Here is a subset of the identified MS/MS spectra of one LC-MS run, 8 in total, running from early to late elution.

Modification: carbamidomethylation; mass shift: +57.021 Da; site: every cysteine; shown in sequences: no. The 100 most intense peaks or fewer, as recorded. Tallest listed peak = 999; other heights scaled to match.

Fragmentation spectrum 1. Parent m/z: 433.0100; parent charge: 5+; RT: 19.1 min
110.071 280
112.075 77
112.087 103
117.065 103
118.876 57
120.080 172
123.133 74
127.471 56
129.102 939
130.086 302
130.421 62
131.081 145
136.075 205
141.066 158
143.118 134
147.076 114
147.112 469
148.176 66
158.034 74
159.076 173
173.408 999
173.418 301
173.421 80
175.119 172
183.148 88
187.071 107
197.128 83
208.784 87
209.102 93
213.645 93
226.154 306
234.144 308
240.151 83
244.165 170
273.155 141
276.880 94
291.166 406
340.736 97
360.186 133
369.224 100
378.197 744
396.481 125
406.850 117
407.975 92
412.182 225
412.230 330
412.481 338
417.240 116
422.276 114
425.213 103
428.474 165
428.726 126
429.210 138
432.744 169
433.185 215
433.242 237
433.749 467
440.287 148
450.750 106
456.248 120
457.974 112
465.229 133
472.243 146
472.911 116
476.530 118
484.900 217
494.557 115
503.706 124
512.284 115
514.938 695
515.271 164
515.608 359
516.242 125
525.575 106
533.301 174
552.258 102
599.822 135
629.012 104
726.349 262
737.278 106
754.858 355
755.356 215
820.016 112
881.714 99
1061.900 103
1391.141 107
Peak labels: y1+ +K (147.112), y2+ +S (234.144), y3+ +G (291.166), y4+ +S (378.197), y5+ +S (465.229), y6+ +S (552.258), b2+ +KP (226.154), b4+ +LT (440.287), b13++ (726.349), b14++ +G (754.858), y1-H2O+ (129.102), y1-NH3+ (130.086), y3-H2O+ (273.155), y4-H2O+ (360.186), b4-H2O+ (422.276), H immonium (110.071), F immonium (120.080), b14++ isotope (755.356)
Candidate sequences:
- KPLTTSGFHHSEEGTSSSGSK, probability 0.99
Precursor error: +2.4 ppm
Source protein: Centrosomal protein of 170 kDa (CEP170, Q5SW79)
Stretches of unproven order: K1-P2, L3-T4, T5-E13

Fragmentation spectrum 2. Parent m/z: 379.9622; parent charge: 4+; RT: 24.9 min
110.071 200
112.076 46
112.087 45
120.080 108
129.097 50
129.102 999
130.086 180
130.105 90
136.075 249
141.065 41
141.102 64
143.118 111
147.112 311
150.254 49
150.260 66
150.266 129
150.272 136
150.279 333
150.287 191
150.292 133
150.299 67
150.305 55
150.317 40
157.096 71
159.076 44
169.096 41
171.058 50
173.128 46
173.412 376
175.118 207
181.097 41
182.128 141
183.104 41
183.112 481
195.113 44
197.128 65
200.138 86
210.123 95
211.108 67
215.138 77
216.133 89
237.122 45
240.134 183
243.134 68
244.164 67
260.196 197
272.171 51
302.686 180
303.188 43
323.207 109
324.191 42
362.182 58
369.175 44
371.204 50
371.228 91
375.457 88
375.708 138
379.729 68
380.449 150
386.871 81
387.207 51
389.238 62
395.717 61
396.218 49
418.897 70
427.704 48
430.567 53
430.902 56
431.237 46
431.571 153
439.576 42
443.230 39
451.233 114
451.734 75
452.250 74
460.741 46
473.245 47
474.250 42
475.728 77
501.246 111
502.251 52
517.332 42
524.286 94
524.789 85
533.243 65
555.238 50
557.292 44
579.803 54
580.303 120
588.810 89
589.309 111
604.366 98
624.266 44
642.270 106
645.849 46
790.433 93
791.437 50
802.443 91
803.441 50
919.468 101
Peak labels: y1+ +K (147.112), y2+ +L (260.196), y3+ +E (389.238), y4+ +K (517.332), y5+ +S (604.366), y5++ (302.686), y7+ +GE (790.433), y7++ (395.717), y8+ +E (919.468), y9++ +K (524.286), y10++ +E (588.810), y11+++ +L (430.567), y1-H2O+ (129.102), y1-NH3+ (130.086), y3-H2O+ (371.228), y8-H2O++ (451.233), y10-H2O++ (579.803), b2-H2O+ (210.123), b2-NH3+ (211.108), b3-H2O+ (323.207), b3-NH3+ (324.191), b4-H2O+ (452.250), a2+ (200.138), precursor-H2O++++ (375.457), precursor-NH3++++ (375.708), y1-H2O+ isotope (130.105), y5++ isotope (303.188), y7++ isotope (396.218), y11+++ isotope (430.902), y11+++ 2nd isotope (431.237), y8-H2O++ isotope (451.734), y9++ isotope (524.789), y10++ isotope (589.309), y7+ isotope (791.437)
Candidate sequences:
- QVLEKEGESKELK, probability 0.99
Precursor error: +3.5 ppm
Source protein: Nuclear mitotic apparatus protein 1 (NUMA1, Q14980)
Stretches of unproven order: Q1-V2, G7-E8

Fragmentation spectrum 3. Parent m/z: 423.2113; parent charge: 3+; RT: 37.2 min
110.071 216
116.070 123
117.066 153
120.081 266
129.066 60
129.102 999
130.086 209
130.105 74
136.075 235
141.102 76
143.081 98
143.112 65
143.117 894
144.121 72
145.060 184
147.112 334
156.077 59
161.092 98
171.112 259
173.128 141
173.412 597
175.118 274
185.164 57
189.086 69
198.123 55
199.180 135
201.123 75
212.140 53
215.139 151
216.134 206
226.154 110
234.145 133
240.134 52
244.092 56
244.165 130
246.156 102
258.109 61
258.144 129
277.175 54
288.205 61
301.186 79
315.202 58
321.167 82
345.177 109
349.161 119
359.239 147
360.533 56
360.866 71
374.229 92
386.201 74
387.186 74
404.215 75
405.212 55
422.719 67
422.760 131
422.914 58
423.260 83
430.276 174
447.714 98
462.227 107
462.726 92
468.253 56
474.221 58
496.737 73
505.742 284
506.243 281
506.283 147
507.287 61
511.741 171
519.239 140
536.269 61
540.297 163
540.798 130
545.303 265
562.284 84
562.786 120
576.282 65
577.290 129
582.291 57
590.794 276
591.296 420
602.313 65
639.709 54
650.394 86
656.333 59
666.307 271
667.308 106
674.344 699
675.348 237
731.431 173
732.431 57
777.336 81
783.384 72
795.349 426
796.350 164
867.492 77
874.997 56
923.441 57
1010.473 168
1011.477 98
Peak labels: y1+ +K (147.112), y3+ +QE (404.215), y4+ +D (519.239), y5+ +F (666.307), y6+ +E (795.349), y7+ +K (923.441), y7++ (462.227), y8+ +S (1010.473), y8++ (505.742), y9++ +L (562.284), y10++ +G (590.794), b2+ +SG (145.060), b3+ +L (258.144), b4+ +S (345.177), b6+ +KE (602.313), b9++ +FDQ (496.737), y1-H2O+ (129.102), y1-NH3+ (130.086), y3-H2O+ (386.201), y3-NH3+ (387.186), y6-H2O+ (777.336), b3-H2O+ (240.134), a2+ (117.066), internal KEF (405.212), F immonium (120.081), y1-H2O+ isotope (130.105), y7++ isotope (462.726), y8++ isotope (506.243), y5+ isotope (667.308), y6+ isotope (796.350), y8+ isotope (1011.477)
Candidate sequences:
- SGLSKEFDQEK, probability 0.99
Precursor error: +2.3 ppm
Source protein: Microtubule-associated protein 2 (MAP2, P11137)
Stretches of unproven order: none

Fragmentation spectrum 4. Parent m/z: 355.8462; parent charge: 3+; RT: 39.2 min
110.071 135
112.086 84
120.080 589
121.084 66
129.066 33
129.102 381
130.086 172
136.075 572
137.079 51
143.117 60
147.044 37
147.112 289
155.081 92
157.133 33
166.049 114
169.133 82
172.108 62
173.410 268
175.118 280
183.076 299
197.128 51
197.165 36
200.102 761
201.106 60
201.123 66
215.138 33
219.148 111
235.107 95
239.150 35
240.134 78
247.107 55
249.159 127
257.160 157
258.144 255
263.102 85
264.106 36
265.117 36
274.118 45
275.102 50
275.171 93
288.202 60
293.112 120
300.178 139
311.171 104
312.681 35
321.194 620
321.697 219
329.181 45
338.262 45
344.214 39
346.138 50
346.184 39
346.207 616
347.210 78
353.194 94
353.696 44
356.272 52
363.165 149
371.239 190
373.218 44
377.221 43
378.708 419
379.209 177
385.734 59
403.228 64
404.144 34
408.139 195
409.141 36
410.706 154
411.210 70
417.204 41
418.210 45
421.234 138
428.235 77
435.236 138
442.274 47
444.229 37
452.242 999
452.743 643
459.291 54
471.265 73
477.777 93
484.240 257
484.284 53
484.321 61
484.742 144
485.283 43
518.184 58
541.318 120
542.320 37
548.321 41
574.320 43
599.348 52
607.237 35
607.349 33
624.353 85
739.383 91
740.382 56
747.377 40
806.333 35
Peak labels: y1+ +K (147.112), y2+ +Q (275.171), y3+ +A (346.207), y4+ +I (459.291), y5+ +D (574.320), b2+ +AQ (200.102), b3+ +Y (363.165), b5+ +ED (607.237), y1-H2O+ (129.102), y1-NH3+ (130.086), y2-H2O+ (257.160), y2-NH3+ (258.144), y3-NH3+ (329.181), b2-NH3+ (183.076), b3-NH3+ (346.138), a2+ (172.108), internal YED (408.139), Y immonium (136.075), Y immonium isotope (137.079), b2+ isotope (201.106), y3+ isotope (347.210), internal YED isotope (409.141)
Candidate sequences:
- AQYEDIAQK, probability 0.99
Precursor error: +2.7 ppm
Source protein: Keratin, type II cytoskeletal 1 (KRT1, P04264)
Stretches of unproven order: A1-Q2

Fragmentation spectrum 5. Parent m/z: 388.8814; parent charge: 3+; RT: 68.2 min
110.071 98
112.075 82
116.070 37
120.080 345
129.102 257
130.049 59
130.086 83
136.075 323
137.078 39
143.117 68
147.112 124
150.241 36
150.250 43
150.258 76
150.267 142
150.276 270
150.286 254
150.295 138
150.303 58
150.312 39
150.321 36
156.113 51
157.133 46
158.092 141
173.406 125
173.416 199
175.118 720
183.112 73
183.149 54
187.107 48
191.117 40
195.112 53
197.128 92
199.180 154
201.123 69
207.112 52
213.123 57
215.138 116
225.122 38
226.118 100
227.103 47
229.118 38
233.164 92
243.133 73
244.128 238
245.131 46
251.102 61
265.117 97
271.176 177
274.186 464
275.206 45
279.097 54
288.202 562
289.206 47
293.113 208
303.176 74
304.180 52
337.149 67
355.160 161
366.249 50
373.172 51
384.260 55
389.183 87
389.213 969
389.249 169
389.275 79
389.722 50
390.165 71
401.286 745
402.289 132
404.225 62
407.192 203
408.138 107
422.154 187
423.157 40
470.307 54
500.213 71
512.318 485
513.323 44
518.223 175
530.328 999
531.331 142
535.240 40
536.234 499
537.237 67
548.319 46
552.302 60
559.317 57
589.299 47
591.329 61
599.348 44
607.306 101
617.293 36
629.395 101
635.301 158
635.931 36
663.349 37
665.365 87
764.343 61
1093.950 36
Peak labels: y1+ +R (175.118), y2+ +L (288.202), y3+ +L (401.286), y4+ +E (530.328), y5+ +V (629.395), b2+ +KD (244.128), b3+ +Y (407.192), b4+ +E (536.234), b5+ +V (635.301), b6+ +E (764.343), y1-NH3+ (158.092), y2-NH3+ (271.176), y3-NH3+ (384.260), y4-H2O+ (512.318), b2-H2O+ (226.118), b2-NH3+ (227.103), b4-H2O+ (518.223), b5-H2O+ (617.293), a5+ (607.306), internal EV-CO (201.123), internal EL-CO (215.138), internal EL-H2O (225.122), internal EV (229.118), internal EL (243.133), internal DY-CO (251.102), internal YE-CO (265.117), internal DY (279.097), internal YE (293.113), internal DYE (408.138), Y immonium (136.075), Y immonium isotope (137.078), b2+ isotope (245.131), y2+ isotope (289.206), y3+ isotope (402.289), y4-H2O+ isotope (513.323), y4+ isotope (531.331), b4+ isotope (537.237)
Candidate sequences:
- KDYEVELLR, probability 0.99
Precursor error: +3.2 ppm
Source protein: Nucleolar transcription factor 1 (UBTF, P17480)
Stretches of unproven order: K1-D2

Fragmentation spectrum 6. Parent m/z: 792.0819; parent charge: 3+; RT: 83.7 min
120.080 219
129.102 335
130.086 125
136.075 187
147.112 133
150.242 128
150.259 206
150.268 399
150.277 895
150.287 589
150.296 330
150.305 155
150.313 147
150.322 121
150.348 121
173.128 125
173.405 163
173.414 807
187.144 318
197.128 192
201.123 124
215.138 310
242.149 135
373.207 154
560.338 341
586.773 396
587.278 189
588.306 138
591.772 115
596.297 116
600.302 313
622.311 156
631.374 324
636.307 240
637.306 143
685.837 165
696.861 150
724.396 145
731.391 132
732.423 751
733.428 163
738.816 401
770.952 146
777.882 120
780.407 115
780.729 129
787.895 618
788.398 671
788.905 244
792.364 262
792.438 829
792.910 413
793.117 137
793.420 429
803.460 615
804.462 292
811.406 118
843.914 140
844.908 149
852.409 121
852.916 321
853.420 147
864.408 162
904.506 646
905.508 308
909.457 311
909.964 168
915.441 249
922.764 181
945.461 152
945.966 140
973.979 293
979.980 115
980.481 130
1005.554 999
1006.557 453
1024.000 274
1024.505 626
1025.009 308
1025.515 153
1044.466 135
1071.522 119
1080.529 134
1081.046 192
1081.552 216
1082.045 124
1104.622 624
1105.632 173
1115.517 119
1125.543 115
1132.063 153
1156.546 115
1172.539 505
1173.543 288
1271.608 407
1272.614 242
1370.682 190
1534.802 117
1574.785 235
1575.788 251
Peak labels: y1+ +K (147.112), y3+ +PE (373.207), y6+ +EKT (731.391), y14+ (1574.785), y14++ (787.895), y15++ +E (852.409), y18++ +TEI (1024.000), b2+ +IT (215.138), y1-H2O+ (129.102), y1-NH3+ (130.086), b2-H2O+ (197.128), a2+ (187.144), y14++ isotope (788.398), y14++ 2nd isotope (788.905), y18++ isotope (1024.505), y18++ 2nd isotope (1025.009), y18++ 3rd isotope (1025.515), y14+ isotope (1575.788)
Candidate sequences:
- ITLTEIEPSVETTTQEKTPEK, probability 0.90
Precursor error: +3.2 ppm
Source protein: Reticulon-1 (RTN1, Q16799)
Stretches of unproven order: I1-T2, T4-I6, P8-Q15, E16-T18, P19-E20

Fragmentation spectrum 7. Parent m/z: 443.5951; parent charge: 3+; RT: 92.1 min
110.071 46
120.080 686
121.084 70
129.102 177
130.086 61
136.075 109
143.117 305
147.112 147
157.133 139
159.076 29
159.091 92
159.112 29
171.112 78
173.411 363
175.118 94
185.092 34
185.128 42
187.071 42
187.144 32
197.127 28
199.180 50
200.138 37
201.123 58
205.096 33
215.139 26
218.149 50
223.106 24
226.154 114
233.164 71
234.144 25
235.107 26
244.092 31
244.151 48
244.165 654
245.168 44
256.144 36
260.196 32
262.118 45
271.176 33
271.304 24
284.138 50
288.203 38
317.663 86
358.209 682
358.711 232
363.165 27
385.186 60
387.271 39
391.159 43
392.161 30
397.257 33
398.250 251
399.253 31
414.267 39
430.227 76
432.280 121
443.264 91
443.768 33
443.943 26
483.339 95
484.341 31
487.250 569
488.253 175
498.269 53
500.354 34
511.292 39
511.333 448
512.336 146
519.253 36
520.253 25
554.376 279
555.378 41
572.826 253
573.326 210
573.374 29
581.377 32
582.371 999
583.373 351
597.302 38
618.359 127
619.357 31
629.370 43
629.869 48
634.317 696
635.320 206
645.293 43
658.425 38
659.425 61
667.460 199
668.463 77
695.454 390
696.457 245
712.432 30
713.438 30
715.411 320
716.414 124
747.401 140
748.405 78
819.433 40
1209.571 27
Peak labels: y1+ +K (147.112), y2+ +P (244.165), y4+ +GE (430.227), y5+ +G (487.250), y6+ +F (634.317), y6++ (317.663), y7+ +L (747.401), b4+ (398.250), b5+ +L (511.333), b6+ +A (582.371), b7+ +L (695.454), y1-H2O+ (129.102), y1-NH3+ (130.086), y2-H2O+ (226.154), a5+ (483.339), a6+ (554.376), a7+ (667.460), internal GL-CO (143.117), internal LA-CO (157.133), internal GE-CO (159.076), internal GL (171.112), internal LA (185.128), internal GE (187.071), internal FG (205.096), internal GGE (244.092), internal FGG (262.118), internal FGGE (391.159), F immonium (120.080), F immonium isotope (121.084), y2+ isotope (245.168), b4+ isotope (399.253), a5+ isotope (484.341), y5+ isotope (488.253), b5+ isotope (512.336), a6+ isotope (555.378), b6+ isotope (583.373), y6+ isotope (635.320), a7+ isotope (668.463), b7+ isotope (696.457), y7+ isotope (748.405)
Candidate sequences:
- RGLALALFGGEPK, probability 0.99
Precursor error: +1.7 ppm
Source protein: DNA replication licensing factor MCM2 (MCM2, P49736)
Stretches of unproven order: R1-A4, G10-E11

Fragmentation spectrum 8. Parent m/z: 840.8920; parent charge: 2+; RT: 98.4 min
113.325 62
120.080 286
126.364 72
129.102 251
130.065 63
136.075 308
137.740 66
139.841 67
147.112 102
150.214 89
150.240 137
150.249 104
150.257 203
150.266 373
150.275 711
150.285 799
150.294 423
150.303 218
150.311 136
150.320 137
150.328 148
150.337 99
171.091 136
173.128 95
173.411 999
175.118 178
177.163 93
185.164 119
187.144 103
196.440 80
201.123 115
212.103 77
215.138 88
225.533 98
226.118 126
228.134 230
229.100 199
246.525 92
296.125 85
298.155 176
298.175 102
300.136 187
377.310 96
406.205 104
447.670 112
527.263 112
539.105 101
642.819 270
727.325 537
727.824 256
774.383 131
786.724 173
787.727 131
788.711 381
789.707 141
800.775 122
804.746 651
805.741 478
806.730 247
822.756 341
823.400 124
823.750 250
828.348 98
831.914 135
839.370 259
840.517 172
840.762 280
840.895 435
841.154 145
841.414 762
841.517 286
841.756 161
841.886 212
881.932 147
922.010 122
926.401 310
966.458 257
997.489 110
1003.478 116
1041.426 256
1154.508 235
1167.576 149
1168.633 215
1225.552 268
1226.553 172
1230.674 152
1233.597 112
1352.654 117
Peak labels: y1+ +R (175.118), y8+ (926.401), y9+ +D (1041.426), y10+ +I (1154.508), y11+ +A (1225.552), y13++ +PM (727.325), b2+ +LN (228.134), b5+ +PMA (527.263), F immonium (120.080), y13++ isotope (727.824), y11+ isotope (1226.553)
Candidate sequences:
- LNPMAIDSPAM(ox)DFSR, probability 0.90
Precursor error: +2.8 ppm
Source protein: B-cell lymphoma/leukemia 11B (BCL11B, Q9C0K0)
Stretches of unproven order: L1-N2, P3-M4, S8-S14

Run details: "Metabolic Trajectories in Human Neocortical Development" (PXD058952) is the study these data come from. The sample is from Homo sapiens. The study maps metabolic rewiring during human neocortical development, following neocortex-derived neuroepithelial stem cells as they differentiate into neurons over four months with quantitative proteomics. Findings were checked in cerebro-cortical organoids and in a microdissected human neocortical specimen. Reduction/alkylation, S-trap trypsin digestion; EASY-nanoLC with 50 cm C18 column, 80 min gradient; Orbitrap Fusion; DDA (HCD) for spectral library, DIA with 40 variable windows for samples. The digestion used trypsin. Peptides were fragmented with HCD and the spectra were recorded on Orbitrap Fusion.